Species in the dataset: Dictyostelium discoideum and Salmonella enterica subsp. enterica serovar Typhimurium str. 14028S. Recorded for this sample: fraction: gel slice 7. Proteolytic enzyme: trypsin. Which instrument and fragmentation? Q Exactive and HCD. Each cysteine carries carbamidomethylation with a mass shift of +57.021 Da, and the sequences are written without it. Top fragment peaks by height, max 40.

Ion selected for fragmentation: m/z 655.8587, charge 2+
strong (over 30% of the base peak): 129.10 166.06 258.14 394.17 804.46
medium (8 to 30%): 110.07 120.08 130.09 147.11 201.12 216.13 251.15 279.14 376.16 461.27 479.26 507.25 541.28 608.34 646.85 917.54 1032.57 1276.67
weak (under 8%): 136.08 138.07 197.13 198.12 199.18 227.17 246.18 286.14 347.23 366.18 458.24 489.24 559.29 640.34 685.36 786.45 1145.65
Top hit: (+27.99)-HLDLPVFNTVK (prob. 0.90)
Mods: formylation on the N-terminus; Error: -0.1 ppm; Cleavages seen: 9 of 10; Species: Dictyostelium discoideum; Precursor neutral mass: 1309.703 Da
Peaks accounted for:
ion	m/z
b3	394.17
b1	166.06
y7	804.46
y1-H2O	129.10
imm. H	110.07
b2	279.14
y9	1032.57
b4	507.25
a2	251.15
y1	147.11
imm. F	120.08
internal TV	201.12
precursor-H2O++	646.85
y5	608.34
a4	479.26
y8	917.54
y1-NH3	130.09
b3-H2O	376.16
y4	461.27
a1	138.07
a3	366.18
y10	1145.65
y7-H2O	786.45
internal PV	197.13
b4-H2O	489.24
internal PVFNT	559.29
internal PVFN	458.24
y3	347.23
b6-H2O	685.36
y2	246.18